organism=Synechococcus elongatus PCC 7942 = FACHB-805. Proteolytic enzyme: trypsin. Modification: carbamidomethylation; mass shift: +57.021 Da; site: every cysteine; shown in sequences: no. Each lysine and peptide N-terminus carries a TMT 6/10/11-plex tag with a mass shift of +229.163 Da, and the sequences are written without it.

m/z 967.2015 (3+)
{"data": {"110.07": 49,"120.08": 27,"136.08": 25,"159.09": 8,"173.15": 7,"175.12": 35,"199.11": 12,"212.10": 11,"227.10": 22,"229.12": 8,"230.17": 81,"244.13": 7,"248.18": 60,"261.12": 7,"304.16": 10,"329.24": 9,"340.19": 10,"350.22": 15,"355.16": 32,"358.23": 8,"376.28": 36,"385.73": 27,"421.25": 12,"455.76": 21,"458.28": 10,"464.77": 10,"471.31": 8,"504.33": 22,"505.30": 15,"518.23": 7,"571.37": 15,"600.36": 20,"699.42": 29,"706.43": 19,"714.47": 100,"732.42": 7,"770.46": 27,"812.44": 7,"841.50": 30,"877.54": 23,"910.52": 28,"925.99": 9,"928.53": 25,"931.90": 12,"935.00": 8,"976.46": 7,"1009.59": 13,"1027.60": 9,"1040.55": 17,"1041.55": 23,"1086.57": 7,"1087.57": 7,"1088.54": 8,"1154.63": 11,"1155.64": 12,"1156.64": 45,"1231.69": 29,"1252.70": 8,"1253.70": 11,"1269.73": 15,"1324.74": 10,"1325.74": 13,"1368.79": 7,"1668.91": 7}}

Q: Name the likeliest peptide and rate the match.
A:
#1 VELQAASVEIVGGADPEQYPLQK [99%]

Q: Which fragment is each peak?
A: 714.47 [y4]; 230.17 [intact tag]; 1156.64 [b9]; 376.28 [y1]; 355.16 [int. PEQ]; 841.50 [b6]; 1231.69 [y8]; 699.42 [b4]; 910.52 [b7-H2O]; 770.46 [b5]; 136.08 [imm. Y]; 928.53 [b7]; 877.54 [y5]; 504.33 [y2]; 227.10 [int. PE]; 1269.73 [b10]; 571.37 [b3]; 1009.59 [b8-H2O]; 199.11 [int. PE-CO]; 1253.70 [b10-NH3 isotope]; 458.28 [b2]; 329.24 [b1]; 1027.60 [b8]; 1252.70 [b10-NH3]; 229.12 [int. VE]; 1368.79 [b11]; 261.12 [int. YP]; 1668.91 [b15]; 518.23 [int. PEQY]
Probable second peptide in the scan: AGIEPDLDIVAHTM(ox)GF (2+, m/z 965.99): 358.23 [b2]; 471.31 [b3]; 600.36 [b4]; 812.44 [b6]; 1040.55 [b8]